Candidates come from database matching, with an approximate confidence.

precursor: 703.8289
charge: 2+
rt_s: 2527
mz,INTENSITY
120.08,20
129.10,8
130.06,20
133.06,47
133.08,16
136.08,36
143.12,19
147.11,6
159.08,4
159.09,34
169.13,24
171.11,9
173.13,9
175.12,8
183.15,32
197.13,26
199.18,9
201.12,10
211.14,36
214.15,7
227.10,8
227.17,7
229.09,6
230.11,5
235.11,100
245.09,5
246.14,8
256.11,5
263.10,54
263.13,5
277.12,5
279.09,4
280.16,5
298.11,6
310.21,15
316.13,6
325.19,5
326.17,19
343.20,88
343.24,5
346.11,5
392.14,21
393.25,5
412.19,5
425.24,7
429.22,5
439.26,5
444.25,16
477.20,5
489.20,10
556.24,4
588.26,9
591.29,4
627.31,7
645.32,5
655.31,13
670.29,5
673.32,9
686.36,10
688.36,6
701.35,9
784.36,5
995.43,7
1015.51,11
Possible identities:
  DFEPVLS[Formyl]M[Oxidation]TPLN - 90%
Calculated monoisotopic mass: 1405.6435 Da
Precursor mass error: -0.2 ppm
Share of listed intensity explained: 64%
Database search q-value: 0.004
Taxon: Arabidopsis thaliana
Precursor neutral mass: 1405.643 Da
Peak assignments: 235.11: a2; 343.20: y3; 263.10: b2; 133.06: y1; 211.14: int PL; 183.15: int PL-CO; 197.13: int PV; 169.13: int PV-CO; 392.14: b3; 120.08: imm(F); 326.17: y3-NH3; 444.25: y4; 310.21: int PVL; 1015.51: y9; 489.20: b4; 701.35: b6; 588.26: b5; 673.32: int PVLS[Formyl]M[Oxidation]T; 246.14: y2; 227.10: int EP; 425.24: int PVLS[Formyl]; 325.19: y3-H2O; 277.12: int FE; 245.09: b2-H2O; 477.20: int LS[Formyl]M[Oxidation]T; 439.26: int EPVL; 591.29: y5

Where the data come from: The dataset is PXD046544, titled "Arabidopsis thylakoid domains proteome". Sample species: Arabidopsis thaliana. The sample: strain: Col-0; genotype: wild type; material: thylakoid stroma lamellae fraction. Digested with trypsin. Instrument: Q Exactive (fragmentation by HCD).